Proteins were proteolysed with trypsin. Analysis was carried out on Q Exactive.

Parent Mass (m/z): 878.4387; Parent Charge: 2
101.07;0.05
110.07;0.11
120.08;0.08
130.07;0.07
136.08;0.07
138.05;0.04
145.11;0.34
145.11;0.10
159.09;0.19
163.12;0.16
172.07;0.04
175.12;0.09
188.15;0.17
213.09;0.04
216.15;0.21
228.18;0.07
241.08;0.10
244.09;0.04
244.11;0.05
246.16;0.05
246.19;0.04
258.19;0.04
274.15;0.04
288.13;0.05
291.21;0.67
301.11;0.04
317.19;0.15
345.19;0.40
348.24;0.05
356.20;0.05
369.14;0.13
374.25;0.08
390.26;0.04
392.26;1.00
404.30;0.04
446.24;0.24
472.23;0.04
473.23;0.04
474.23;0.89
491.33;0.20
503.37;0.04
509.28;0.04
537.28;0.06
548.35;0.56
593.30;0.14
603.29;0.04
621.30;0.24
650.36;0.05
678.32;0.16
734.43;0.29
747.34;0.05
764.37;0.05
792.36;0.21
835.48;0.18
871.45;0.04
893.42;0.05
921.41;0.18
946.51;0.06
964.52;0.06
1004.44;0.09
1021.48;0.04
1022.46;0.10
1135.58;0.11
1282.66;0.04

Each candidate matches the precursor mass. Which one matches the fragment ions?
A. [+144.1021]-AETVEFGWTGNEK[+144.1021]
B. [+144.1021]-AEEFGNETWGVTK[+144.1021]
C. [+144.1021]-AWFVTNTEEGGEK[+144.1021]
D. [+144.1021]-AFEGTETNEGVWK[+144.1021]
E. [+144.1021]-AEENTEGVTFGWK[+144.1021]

Select B ([+144.1021]-AEEFGNETWGVTK[+144.1021]). Per candidate, the matched b and y ions number 4 for A, 17 for B, 3 for C, 2 for D and 5 for E.

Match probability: 99%
Explained peaks:
120.08	Imm-F
145.11	tag ion
159.09	Imm-W
172.07	internal GN
188.15	a1
216.15	b1
244.09	internal NE
244.11	internal WG
288.13	internal TW
291.21	y1
301.11	internal GNE
317.19	a2
345.19	b2
374.25	y2-H2O
392.26	y2
446.24	a3
474.23	b3
491.33	y3
548.35	y4
593.30	a4
603.29	b4-H2O
621.30	b4
678.32	b5
734.43	y5
764.37	a6
792.36	b6
835.48	y6
893.42	a7
921.41	b7
946.51	y7-H2O
964.52	y7
1004.44	b8-H2O
1022.46	b8
1135.58	y9
1282.66	y10